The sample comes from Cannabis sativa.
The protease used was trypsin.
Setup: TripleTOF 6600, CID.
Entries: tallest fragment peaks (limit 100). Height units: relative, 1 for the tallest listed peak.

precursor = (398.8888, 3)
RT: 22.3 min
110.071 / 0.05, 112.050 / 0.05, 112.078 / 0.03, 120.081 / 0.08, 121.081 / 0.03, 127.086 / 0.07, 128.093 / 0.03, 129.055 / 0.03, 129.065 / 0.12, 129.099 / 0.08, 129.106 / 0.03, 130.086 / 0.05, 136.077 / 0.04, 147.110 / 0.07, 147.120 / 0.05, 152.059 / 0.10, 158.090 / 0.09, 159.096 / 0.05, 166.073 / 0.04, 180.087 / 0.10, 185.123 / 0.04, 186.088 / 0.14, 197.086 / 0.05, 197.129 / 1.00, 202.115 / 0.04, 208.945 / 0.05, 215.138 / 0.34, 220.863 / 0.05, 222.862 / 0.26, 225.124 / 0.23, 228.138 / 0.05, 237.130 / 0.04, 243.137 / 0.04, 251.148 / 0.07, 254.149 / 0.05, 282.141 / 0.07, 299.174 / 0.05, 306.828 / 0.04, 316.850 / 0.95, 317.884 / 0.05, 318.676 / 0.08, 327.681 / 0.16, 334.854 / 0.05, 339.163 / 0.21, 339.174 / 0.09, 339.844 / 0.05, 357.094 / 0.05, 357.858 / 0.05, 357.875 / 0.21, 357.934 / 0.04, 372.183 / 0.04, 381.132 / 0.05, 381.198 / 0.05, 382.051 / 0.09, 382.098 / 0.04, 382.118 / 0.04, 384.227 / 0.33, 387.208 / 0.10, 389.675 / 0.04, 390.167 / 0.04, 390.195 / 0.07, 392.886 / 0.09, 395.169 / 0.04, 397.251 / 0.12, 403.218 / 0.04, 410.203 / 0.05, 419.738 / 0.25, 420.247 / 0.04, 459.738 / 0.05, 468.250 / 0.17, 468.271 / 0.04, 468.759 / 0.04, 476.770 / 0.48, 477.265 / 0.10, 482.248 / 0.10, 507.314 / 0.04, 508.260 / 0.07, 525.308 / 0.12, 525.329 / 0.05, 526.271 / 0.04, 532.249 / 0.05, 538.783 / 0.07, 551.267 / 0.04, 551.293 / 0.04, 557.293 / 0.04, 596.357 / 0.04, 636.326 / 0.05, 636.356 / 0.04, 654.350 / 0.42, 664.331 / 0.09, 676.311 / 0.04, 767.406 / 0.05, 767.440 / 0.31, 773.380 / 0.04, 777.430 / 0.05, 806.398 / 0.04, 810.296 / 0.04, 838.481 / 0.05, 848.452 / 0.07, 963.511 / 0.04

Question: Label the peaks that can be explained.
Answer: 397.251 y3 +HIK | 525.308 y4 +Q | 654.350 y5 +E | 327.681 y5++ | 767.440 y6 +L | 384.227 y6++ | 838.481 y7 +A | 419.738 y7++ | 476.770 y8++ +N | 243.137 b2 +EI | 130.086 y1-NH3 | 636.356 y5-H2O | 318.676 y5-H2O++ | 468.250 y8-NH3++ | 225.124 b2-H2O | 339.163 b3-H2O | 410.203 b4-H2O | 215.138 a2 | 392.886 parent-H2O+++ | 395.169 internal-EQH | 110.071 imm. H

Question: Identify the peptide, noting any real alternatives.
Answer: EINALEQHIK
Est. probability: 99%
Not ruled out: nothing close

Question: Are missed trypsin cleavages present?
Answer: Zero.